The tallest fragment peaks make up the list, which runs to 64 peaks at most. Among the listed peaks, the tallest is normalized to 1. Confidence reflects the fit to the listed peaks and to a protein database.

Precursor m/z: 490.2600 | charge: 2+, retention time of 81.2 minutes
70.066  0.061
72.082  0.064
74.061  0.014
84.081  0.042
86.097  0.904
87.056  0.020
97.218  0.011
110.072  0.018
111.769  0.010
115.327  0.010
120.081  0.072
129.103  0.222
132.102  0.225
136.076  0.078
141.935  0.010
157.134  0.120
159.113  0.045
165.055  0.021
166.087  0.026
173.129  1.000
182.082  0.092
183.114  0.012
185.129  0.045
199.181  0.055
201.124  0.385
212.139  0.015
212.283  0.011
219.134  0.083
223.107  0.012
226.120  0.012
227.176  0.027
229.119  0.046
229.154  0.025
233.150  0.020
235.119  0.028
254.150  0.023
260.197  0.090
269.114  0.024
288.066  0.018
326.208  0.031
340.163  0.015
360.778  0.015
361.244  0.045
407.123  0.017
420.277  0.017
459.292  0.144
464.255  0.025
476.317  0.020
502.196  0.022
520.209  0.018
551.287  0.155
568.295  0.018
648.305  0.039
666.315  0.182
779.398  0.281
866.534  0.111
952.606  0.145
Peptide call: SLLDSCTKL
Confidence: 99%
Molecular formula: C41H74N10O15S | Theoretical neutral mass: 978.5056 Da | Precursor error: -0.1 ppm | Explained intensity: 67% | Backbone bonds with an ion: 7 of 8 | Protein's organism: Homo sapiens | Observed mass: 978.505 Da | Order taken from the database: S1-L2
Marked peaks: a2 (173.13) | immonium L/I (86.10) | b2 (201.12) | y7 (779.40) | y1 (132.10) | y6 (666.32) | y5 (551.29) | y2 (260.20) | int LL-CO (199.18) | int LD (229.12) | y3 (361.24) | immonium K-NH3 (84.08) | y6-H2O (648.31) | int LL (227.18) | y4 (464.26) | int DSCT (407.12) | immonium T (74.06) | b2-H2O (183.11)

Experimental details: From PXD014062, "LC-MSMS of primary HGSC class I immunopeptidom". Organism(s): Homo sapiens. Sample conditions: material: ovarian tumor tissue; clinical group: high-grade serous ovarian carcinoma; extract: MHC class I immunoprecipitated peptides (W6/32). Protease digestion: not performed. Acquisition instrument: Q Exactive HF.